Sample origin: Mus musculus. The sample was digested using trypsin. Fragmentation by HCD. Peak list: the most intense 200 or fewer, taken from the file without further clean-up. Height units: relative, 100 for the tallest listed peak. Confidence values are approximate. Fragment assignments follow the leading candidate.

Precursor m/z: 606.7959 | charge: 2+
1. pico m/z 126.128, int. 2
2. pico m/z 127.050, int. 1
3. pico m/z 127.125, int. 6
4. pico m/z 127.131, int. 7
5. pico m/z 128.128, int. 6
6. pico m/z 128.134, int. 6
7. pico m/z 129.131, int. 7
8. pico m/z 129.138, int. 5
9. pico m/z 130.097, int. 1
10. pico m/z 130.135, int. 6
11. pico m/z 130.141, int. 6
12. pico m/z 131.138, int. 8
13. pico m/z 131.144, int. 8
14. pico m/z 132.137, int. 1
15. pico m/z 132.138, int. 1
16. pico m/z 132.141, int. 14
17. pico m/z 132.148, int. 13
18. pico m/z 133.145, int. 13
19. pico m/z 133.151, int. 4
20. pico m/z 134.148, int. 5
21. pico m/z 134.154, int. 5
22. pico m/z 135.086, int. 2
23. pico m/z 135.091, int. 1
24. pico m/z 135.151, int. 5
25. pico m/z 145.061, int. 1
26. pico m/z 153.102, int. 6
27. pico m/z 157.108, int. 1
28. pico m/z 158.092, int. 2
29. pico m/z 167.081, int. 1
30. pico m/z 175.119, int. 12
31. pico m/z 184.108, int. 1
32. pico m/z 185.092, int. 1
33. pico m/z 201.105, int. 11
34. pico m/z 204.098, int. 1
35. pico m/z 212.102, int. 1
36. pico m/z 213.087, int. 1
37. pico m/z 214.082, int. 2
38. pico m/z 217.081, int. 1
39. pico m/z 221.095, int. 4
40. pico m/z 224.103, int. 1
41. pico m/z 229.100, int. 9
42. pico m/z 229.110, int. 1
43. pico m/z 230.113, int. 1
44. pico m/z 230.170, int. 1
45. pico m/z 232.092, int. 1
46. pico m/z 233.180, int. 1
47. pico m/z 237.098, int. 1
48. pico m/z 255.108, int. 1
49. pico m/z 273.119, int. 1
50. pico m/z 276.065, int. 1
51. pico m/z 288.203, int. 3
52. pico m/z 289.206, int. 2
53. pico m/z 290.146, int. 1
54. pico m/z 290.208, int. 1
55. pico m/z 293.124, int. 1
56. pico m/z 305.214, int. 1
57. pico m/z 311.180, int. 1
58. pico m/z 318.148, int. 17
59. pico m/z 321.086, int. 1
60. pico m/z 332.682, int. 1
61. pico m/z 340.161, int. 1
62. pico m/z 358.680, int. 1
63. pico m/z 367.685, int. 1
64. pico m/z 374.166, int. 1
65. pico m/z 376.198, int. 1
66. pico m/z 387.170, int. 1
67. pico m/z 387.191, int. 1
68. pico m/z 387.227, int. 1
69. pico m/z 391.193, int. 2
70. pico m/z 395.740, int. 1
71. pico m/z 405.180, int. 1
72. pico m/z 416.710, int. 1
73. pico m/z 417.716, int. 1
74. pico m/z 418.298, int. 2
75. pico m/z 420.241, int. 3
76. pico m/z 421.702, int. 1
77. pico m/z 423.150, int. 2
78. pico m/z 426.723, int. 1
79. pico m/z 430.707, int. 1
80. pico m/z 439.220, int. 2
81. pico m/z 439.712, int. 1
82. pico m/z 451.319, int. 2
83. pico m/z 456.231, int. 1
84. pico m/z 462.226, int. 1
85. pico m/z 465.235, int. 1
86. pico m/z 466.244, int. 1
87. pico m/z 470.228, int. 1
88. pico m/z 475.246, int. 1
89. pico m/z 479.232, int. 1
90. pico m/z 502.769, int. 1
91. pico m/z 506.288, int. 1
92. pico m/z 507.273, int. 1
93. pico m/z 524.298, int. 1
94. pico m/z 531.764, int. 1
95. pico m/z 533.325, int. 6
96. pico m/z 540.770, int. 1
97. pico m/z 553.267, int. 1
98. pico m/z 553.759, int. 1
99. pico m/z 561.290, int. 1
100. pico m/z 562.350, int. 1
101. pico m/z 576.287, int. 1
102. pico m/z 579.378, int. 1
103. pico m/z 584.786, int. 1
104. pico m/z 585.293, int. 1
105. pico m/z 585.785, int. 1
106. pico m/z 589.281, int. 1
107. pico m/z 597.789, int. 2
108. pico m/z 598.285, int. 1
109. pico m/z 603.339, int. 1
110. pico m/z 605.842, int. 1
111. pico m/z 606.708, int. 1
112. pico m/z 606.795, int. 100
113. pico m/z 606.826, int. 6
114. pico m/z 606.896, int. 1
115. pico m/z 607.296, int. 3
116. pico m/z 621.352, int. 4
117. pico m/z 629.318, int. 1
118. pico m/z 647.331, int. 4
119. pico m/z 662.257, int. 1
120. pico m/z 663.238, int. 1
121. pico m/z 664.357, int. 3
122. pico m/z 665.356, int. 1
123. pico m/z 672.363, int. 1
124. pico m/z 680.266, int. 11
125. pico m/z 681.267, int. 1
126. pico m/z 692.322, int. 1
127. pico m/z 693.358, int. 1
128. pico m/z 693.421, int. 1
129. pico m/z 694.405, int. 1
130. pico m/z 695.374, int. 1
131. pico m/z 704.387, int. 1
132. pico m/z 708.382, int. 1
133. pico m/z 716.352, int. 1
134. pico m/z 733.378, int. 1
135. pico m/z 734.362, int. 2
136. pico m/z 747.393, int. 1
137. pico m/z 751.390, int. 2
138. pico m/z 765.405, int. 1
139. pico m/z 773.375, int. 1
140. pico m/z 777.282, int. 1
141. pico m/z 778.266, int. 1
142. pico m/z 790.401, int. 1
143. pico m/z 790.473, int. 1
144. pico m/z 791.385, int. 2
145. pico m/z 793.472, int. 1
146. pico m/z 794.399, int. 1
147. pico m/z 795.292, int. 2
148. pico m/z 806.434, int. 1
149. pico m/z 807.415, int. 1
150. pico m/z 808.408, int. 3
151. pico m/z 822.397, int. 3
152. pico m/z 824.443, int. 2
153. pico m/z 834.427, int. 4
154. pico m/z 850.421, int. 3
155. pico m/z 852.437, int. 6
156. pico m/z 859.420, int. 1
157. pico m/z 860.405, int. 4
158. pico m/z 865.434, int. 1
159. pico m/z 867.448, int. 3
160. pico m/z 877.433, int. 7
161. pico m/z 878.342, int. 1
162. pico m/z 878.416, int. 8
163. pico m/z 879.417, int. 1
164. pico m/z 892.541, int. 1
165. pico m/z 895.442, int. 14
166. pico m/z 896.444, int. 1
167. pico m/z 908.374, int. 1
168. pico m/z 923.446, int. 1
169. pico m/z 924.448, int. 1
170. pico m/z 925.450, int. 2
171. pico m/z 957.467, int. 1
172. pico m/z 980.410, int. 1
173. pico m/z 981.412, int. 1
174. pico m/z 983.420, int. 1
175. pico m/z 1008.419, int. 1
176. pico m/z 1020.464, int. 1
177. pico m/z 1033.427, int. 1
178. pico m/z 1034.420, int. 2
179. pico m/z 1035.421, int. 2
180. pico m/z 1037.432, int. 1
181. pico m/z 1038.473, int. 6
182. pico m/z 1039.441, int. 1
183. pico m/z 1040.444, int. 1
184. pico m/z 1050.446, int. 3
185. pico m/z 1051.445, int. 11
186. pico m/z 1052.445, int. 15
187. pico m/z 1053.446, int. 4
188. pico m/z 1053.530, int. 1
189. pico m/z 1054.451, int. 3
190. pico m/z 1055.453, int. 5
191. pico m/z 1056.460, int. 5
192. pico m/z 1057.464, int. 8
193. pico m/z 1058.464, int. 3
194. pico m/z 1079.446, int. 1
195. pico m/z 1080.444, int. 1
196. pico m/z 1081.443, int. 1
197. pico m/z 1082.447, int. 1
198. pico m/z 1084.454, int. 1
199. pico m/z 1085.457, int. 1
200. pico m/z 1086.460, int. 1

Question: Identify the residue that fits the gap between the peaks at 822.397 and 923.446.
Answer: The two peaks differ by 101.049; this matches threonine (T), residue mass 101.048.

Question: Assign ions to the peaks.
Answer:
mz,ion
175.119,y1 +R
290.146,y2 +D
391.193,y3 +T
680.266,y5 +C[Carbamidomethyl]E
795.292,y6 +D
418.298,b1 +[TMTpro]-L
533.325,b2 +D
693.358,b3 +C[Carbamidomethyl]
822.397,b4 +E
923.446,b5 +T
1038.473,b6 +D
157.108,y1-H2O
158.092,y1-NH3
273.119,y2-NH3
374.166,y3-NH3
662.257,y5-H2O
663.238,y5-NH3
777.282,y6-H2O
778.266,y6-NH3
1020.464,b6-H2O
794.399,a4
597.789,prec-H2O++
606.795,prec++
305.214,whole tag
126.128,reporter
127.125,reporter
127.131,reporter
128.128,reporter
128.134,reporter
129.131,reporter
129.138,reporter
130.135,reporter
130.141,reporter
131.138,reporter
131.144,reporter
132.137,reporter
132.138,reporter
132.141,reporter
132.148,reporter
133.145,reporter
133.151,reporter
134.148,reporter
134.154,reporter
135.151,reporter
598.285,prec-H2O++ isotope
607.296,prec++ isotope
681.267,y5 isotope
924.448,b5 isotope

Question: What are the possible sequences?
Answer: [TMTpro]-LDC[Carbamidomethyl]ETDR (confidence 98%)

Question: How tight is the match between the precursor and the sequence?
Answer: The calculated m/z equals 606.7961; accordingly, the error equals -0.4 ppm.

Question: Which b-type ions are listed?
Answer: b1, b2, b3, b4, b5 and b6.